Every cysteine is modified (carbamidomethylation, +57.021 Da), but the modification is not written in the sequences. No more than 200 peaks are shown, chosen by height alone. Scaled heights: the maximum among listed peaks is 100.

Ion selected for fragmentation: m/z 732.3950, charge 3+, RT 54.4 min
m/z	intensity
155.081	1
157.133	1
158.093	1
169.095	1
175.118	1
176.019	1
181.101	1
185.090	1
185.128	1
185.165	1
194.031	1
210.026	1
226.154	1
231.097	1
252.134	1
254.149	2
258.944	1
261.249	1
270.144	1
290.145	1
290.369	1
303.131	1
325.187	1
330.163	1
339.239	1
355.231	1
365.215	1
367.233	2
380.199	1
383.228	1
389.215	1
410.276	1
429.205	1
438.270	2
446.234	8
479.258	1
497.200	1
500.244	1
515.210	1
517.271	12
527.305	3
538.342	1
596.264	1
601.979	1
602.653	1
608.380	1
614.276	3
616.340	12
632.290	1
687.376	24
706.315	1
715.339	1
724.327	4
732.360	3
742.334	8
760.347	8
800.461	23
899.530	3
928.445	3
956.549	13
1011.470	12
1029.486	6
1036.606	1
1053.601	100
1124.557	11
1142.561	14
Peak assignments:
175.118: y1+ +R
290.145: y2+ +D
389.215: y3+ +V
446.234: y4+ +G
517.271: y5+ +A
616.340: y6+ +V
687.376: y7+ +A
800.461: y8+ +L
899.530: y9+ +V
956.549: y10+ +G
1053.601: y11+ +P
527.305: y11++
303.131: b4+
632.290: b7+ +TEV
760.347: b9+ +GA
1029.486: b12+ +PAT
1142.561: b13+ +I
158.093: y1-NH3+
429.205: y4-NH3+
500.244: y5-NH3+
515.210: b6-H2O+
614.276: b7-H2O+
742.334: b9-H2O+
1011.470: b12-H2O+
1124.557: b13-H2O+
155.081: int(PG)
157.133: int(LA-CO)
169.095: int(AP)
185.128: int(LA)
231.097: int(TE)
252.134: int(PAT-H2O)
254.149: int(PGV)
270.144: int(PAT)
325.187: int(VGAP)
330.163: int(TEV)
355.231: int(LAVA)
367.233: int(IPGV)
383.228: int(PATI)
438.270: int(PGVLA)
Proposed peptide: GSGTTEVGAPATIPGVLAVAGVDR
Conf.: 99%
Runners-up: none close
Formula: C94H159N27O33
Calculated mass: 2194.1594 Da
Mass error: +1.7 ppm
Bonds covered: 15 of 23
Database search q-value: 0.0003
Source protein: Secreted serine peptidase family S8 (CMN_02235, A0AAI8ZJP7)
Protein positions: 212-235
Organism: Clavibacter nebraskensis
Precursor neutral mass: 2194.163 Da

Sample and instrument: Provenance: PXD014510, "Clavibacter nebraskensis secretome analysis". Biological source: Clavibacter nebraskensis NCPPB 2581. Recorded for this sample: material: bacterial secretome; strain: DOAB232 (weakly aggressive); medium: tomato xylem sap (non-host). Digestion enzyme: trypsin. Data acquired on Q Exactive.